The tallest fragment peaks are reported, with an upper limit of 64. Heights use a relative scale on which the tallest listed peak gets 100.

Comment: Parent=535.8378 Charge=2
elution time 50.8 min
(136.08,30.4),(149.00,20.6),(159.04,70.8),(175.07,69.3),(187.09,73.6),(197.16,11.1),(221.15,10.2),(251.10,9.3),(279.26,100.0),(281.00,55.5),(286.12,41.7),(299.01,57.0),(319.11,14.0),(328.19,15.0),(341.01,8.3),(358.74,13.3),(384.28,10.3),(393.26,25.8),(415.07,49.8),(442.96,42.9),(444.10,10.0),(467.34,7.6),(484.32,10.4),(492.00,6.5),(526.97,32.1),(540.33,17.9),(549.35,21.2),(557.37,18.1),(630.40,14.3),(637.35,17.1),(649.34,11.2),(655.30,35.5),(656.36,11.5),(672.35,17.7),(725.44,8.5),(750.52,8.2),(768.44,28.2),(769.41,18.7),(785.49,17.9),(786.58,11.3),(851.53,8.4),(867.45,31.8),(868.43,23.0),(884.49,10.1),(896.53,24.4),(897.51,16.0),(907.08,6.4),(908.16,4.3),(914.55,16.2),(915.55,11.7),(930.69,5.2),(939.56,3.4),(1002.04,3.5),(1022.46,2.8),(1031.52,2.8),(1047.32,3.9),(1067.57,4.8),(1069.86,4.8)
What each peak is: {"y1 +R": 175.07, "y4 +LLR": 557.37, "y4²⁺": 279.26, "y5 +D": 672.35, "y6 +L": 785.49, "y6²⁺": 393.26, "y7 +V": 884.49, "y7²⁺": 442.96, "b2 +SV": 187.09, "b3 +V": 286.12, "b8": 896.53, "y4-NH3": 540.33, "y6-NH3": 768.44, "y6-H2O²⁺": 384.28, "a2": 159.04, "precursor-H2O²⁺": 526.97, "y6 M+1": 786.58, "b8 M+1": 897.51}
Potential peptides:
  SVVLDLLRR (very high)
PTMs: none | Theoretical neutral mass: 1069.6608 Da | Mass error: +0.3 ppm | Explained intensity: 51% | Bond coverage: 5 of 8 | Protein match: acetyl-CoA carboxylase (LOC108715603, A0A1L8HZX3) | Position in protein: 1088-1096 | Organism: Xenopus laevis | Neutral mass: 1069.661 Da | Residues the ladder does not order: S1-V2, L6-R8

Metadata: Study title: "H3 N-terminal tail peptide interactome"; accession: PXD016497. Origin (species): Xenopus laevis. Conditions of this sample: material: egg extract; extract: biotinylated H3.3 N-terminal tail peptide pull-down, streptavidin beads. The proteins had been digested by trypsin. Instrument and fragmentation method: Orbitrap Fusion, HCD. Low-resolution MS/MS; allow 0.5 m/z on fragment masses.